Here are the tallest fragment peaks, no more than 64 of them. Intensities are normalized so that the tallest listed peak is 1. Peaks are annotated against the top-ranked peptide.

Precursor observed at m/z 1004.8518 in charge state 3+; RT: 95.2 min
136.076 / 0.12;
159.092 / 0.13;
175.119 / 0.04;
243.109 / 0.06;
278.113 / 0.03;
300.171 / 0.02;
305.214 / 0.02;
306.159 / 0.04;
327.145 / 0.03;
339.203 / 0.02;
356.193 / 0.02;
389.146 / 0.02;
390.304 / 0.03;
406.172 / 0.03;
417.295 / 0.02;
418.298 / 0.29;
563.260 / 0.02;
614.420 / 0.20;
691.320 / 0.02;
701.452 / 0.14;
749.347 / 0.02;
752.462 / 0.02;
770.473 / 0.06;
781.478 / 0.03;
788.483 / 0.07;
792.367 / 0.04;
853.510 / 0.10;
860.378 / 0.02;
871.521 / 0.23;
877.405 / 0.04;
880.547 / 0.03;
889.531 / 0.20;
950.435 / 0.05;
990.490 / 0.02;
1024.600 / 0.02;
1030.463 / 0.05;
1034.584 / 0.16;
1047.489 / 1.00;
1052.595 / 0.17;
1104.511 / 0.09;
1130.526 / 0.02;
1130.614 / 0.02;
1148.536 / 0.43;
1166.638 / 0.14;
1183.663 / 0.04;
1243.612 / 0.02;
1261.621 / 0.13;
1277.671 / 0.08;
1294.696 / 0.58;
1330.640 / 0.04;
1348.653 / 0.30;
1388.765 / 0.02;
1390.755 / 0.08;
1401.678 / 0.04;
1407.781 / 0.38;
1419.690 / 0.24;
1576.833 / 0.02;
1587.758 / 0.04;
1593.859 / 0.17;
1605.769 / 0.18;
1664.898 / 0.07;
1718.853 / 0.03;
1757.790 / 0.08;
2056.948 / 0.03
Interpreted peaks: 1047.489: y(9), 1294.696: b(9), 1148.536: y(10), 1407.781: b(10), 1348.653: y(12), 418.298: b(1), 1419.690: y(13), 871.521: b(6)-H2O, 614.420: b(3), 889.531: b(6), 1605.769: y(14), 1052.595: b(7), 1593.859: b(11), 1034.584: b(7)-H2O, 1166.638: b(8), 701.452: b(4), 1261.621: y(11), 159.092: Imm-W, 136.076: Imm-Y, 1277.671: b(9)-NH3, 1390.755: b(10)-NH3, 788.483: b(5), 1664.898: b(12), 243.109: internal-NQ, 770.473: b(5)-H2O, 950.435: y(8), 1030.463: y(9)-NH3, 1330.640: y(12)-H2O, 306.159: y(2), 1401.678: y(13)-H2O, 792.367: y(6), 175.119: y(1), 1587.758: y(14)-H2O, 390.304: a(1), 406.172: internal-YNQ, 1718.853: y(15), 278.113: internal-YN, 1576.833: b(11)-NH3, 300.171: internal-LW, 1130.526: y(10)-H2O, 563.260: y(4), 691.320: y(5), 1024.600: a(7), 356.193: internal-NQL, 305.214: tag ion, 389.146: internal-QEM, 1243.612: y(11)-H2O
Call: [TMTpro]-LPVSSTYNQLWASLTPASTQQEMR (confident)
Modifications: a TMTpro tag on the N-terminus; Backbone bonds with an ion: 20 of 23; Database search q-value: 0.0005; From protein: Family with sequence similarity 171, member A2 (Fam171a2, D3ZT47); Protein's organism: Rattus norvegicus; Observed mass: 3011.534 Da; Stretches of unproven order: P2-V3, A17-S18, Q21-E22

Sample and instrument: The sample material stems from Rattus norvegicus. Sample conditions: material: hippocampus; time: aged (70 weeks old at start); tmt mix: ethanol gavage and water gavage rats; fraction: 5. Protein digestion was performed with trypsin. The instrument was Q Exactive HF.